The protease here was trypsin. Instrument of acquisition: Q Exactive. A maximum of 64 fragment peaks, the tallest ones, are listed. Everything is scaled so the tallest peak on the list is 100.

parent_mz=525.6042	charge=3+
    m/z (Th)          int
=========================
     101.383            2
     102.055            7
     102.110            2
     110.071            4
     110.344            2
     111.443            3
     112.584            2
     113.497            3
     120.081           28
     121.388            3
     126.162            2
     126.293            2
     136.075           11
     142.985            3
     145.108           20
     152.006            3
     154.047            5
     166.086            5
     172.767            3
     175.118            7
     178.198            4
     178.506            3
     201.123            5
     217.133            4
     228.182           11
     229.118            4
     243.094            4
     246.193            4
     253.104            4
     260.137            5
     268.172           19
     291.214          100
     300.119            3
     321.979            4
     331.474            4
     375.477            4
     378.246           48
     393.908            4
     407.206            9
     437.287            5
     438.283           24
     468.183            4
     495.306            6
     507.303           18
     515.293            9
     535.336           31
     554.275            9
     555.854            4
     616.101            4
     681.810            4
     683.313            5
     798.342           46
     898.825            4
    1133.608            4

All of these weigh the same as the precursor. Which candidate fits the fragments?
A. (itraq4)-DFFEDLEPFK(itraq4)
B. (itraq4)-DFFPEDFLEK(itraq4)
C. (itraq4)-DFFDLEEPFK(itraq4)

Choice A, (itraq4)-DFFEDLEPFK(itraq4). The b and y ions that match come to 9 for A, 4 for B and 7 for C.

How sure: 0.99
Interpreted peaks: y1 (291.21); y2 (438.28); y3 (535.34); y3++ (268.17); b1 (260.14); b2 (407.21); b3 (554.28); b4 (683.31); b5 (798.34); int DL-CO (201.12); int DL (229.12); immonium E (102.06); immonium F (120.08); tag ion (145.11)